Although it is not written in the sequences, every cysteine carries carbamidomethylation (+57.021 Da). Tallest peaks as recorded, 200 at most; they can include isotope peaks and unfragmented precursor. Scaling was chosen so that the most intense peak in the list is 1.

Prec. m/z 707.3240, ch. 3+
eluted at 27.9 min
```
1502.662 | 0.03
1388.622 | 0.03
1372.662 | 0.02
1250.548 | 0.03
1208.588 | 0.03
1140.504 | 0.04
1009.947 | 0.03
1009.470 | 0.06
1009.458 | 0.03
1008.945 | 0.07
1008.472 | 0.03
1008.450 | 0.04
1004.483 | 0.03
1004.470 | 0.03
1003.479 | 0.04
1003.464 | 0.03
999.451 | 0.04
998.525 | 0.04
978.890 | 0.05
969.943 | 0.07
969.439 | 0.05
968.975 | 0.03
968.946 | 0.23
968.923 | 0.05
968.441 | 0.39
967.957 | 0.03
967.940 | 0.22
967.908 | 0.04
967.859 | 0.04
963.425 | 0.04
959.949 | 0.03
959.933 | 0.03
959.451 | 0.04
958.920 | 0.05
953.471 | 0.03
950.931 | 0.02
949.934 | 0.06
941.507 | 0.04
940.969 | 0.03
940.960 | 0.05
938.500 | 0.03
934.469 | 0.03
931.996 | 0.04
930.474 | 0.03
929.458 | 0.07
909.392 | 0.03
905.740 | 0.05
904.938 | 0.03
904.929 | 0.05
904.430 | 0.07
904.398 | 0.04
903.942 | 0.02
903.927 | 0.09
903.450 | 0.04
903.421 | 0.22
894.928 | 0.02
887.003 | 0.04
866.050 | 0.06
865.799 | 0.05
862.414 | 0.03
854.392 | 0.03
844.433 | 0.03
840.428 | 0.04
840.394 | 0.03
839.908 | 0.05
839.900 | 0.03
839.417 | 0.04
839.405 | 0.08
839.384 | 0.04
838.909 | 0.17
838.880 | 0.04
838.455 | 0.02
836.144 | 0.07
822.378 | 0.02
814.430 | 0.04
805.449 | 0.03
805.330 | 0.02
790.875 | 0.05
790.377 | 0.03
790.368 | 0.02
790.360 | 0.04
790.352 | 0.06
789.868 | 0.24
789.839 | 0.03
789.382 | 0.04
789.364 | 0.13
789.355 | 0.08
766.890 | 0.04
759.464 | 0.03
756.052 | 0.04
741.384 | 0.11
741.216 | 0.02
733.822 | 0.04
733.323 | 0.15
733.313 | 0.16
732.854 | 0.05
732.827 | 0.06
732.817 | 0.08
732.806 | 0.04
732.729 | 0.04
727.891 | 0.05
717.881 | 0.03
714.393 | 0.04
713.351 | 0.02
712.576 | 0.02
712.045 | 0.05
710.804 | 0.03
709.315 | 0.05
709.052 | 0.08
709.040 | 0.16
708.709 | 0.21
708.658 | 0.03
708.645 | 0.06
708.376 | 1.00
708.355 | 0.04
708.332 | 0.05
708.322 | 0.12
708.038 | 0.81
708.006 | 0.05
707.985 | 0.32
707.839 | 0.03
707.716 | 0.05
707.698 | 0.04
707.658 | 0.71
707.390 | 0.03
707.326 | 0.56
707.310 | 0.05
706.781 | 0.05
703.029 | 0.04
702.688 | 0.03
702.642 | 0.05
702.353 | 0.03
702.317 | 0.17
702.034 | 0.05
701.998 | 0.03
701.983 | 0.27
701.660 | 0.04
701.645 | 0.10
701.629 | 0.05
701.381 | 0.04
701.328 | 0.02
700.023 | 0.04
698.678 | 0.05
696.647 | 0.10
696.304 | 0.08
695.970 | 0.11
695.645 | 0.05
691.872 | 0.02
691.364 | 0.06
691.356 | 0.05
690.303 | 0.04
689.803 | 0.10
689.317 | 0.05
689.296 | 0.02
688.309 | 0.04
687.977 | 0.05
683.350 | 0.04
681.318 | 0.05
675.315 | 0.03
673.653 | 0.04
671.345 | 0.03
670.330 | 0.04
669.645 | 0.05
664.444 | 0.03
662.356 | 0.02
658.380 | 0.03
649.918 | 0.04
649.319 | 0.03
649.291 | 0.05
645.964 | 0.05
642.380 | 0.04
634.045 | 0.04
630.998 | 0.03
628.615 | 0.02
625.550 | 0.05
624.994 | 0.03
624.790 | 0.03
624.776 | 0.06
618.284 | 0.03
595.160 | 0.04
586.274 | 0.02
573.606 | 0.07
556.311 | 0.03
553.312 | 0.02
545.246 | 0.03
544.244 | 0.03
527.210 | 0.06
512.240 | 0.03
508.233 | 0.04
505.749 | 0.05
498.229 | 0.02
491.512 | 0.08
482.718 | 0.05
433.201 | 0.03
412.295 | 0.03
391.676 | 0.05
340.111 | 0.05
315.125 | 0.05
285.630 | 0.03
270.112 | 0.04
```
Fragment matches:
285.630 y4++
315.125 b3
433.201 y3
505.749 b9-H2O++
624.790 y9++
689.317 y10++
701.328 parent-H2O+++
701.645 parent-NH3+++
707.326 parent+++
707.658 parent+++ isotope
732.817 y11++
733.323 y5
789.364 y12++
789.868 y12++ isotope
790.368 y12++ 2nd isotope
838.909 y13++
839.405 y13++ isotope
839.417 y13++ isotope
839.900 y13++ 2nd isotope
839.908 y13++ 2nd isotope
840.394 y13++ 3rd isotope
854.392 b8-H2O
903.421 y14++
903.927 y14++ isotope
904.430 y14++ 2nd isotope
904.929 y14++ 3rd isotope
904.938 y14++ 3rd isotope
958.920 y15-H2O++
963.425 y7
967.940 y15++
968.441 y15++ isotope
968.946 y15++ 2nd isotope
969.439 y15++ 3rd isotope
1003.464 y16++
1140.504 b10-NH3
Suggested sequence: NAEEVLSERETEYHEER 99%
PTMs: none; Formula: C87H134N26O36; Error: +2.2 ppm; Explained intensity: 30%; Bonds covered: 12 of 16; Species: Candidatus Lokiarchaeum; Observed mass: 2118.950 Da; Residues whose order the peaks leave open: R9-E10, T11-E12, E15-R17

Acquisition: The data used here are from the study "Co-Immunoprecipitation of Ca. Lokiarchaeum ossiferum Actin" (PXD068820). Species sampled: Candidatus Lokiarchaeum ossiferum. Experimental condition: material: formaldehyde-crosslinked cell lysate; treatment: IgG beads (control); extract: immunoprecipitation, on-bead digest. Peptides were produced with trypsin as the protease. Source instrument: timsTOF HT.